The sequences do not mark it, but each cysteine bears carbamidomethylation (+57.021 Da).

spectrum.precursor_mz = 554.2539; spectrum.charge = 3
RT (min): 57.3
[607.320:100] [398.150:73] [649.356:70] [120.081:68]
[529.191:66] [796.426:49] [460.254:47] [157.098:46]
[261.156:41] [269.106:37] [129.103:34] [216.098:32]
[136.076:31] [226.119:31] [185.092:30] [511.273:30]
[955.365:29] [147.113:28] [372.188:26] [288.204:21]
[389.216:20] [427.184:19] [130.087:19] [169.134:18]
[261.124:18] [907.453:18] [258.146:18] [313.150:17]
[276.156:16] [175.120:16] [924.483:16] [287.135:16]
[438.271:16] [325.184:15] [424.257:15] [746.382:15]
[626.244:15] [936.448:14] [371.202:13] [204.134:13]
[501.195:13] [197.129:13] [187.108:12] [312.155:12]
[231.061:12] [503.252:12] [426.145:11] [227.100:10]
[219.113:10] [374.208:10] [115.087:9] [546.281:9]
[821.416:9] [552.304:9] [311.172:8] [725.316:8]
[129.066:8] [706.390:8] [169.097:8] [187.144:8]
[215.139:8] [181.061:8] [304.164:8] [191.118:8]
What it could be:
1. MHEMPVDDVFAQGGK (0.99)
Molecular formula: C71H109N19O23S2; Mass error: +0.8 ppm; Matched intensity: 55%; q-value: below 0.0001; Protein match: Amino acid/amide ABC transporter substrate-binding protein, HAAT family (Pden_1717, A1B2S0); Position in protein: 332-346; Observed mass: 1659.740 Da; Order not shown by the fragments: M1-H2
Assignments: immonium F 120.081; y1-H2O 129.103; y1-NH3 130.087; y1 147.113; int(PV-CO) 169.134; y2-NH3 187.108; int(FA-CO) 191.118; int(PV) 197.129; y2 204.134; int(FA) 219.113; int(DD) 231.061; y3 261.156; b2 269.106; y6++ 304.164; int(PVD) 312.155; y4-H2O 371.202; y4-NH3 372.188; y4 389.216; b3 398.150; int(PVDD) 427.184; y5 460.254; a4 501.195; b4 529.191; y6 607.320; b5 626.244; y7 706.390; b6 725.316; y8 821.416; y9 936.448; b8 955.365
Likely co-fragmented peptide: SPQFPYIEK/2 at m/z 554.79, with b2 185.092; y2 276.156; b3 313.150; y4 552.304; y5 649.356; y6 796.426; y7 924.483

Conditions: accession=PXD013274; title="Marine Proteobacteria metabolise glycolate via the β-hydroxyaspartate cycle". Organism of origin: Paracoccus denitrificans PD1222. Conditions of this sample: strain: PD1222; material: cells; time: mid-exponential phase; extract: SDS lysate, tryptic peptides (SP3). The proteins had been digested by trypsin. The instrument was Q Exactive.